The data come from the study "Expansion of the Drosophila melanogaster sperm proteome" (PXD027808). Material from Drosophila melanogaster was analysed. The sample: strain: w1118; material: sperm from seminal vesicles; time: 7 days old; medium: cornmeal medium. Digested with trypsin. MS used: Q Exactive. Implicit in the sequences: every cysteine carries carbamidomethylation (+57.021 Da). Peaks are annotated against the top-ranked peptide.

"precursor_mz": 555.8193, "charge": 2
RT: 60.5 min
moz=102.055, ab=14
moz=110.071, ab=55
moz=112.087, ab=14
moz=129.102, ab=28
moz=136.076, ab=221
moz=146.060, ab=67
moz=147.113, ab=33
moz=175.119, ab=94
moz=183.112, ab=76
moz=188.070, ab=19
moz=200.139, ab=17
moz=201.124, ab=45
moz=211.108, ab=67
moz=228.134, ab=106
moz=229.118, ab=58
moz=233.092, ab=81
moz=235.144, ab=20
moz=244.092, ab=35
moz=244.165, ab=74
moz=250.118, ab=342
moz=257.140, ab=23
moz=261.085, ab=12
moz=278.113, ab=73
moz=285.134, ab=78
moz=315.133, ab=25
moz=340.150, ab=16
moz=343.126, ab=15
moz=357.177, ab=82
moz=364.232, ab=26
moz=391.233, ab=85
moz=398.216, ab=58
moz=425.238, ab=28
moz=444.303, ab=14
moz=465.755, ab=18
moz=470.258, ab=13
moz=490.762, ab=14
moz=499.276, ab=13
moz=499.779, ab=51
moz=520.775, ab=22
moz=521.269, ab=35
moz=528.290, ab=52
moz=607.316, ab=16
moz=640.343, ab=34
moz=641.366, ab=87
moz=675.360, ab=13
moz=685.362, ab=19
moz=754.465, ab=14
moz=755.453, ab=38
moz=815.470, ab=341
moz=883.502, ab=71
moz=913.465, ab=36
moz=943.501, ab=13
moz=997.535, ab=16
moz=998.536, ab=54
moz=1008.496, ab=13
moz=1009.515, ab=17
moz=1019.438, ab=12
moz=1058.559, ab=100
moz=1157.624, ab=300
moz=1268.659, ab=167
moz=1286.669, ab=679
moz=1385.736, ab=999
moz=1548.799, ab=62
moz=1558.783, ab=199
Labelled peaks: 102.055 (imm. E); 110.071 (imm. H); 129.102 (y1-H2O); 147.113 (y1); 200.139 (a2); 211.108 (b2-NH3); 228.134 (b2); 244.165 (y2); 340.150 (b3-NH3); 357.177 (b3); 391.233 (y3); 425.238 (b7-H2O++); 470.258 (b4); 490.762 (y8-NH3++); 499.276 (y8++); 528.290 (y4); 754.465 (y6); 883.502 (y7); 997.535 (y8)
Sequence: LNELLHFPK, probability 99%
Modified residues: none; Chemical formula: C53H83N13O13; Precursor mass error: +0.6 ppm; Explained intensity: 14%; Backbone bonds with an ion: 8 of 8; Order not fixed by the main ion series: none
Another precursor seems to contribute: NYVEVQDLEELRR/3 at m/z 554.95, with 175.119 (y1); 278.113 (b2); 444.303 (y3); 815.470 (y6); 1058.559 (y8); 1157.624 (y9); 1286.669 (y10); 1385.736 (y11); 1548.799 (y12)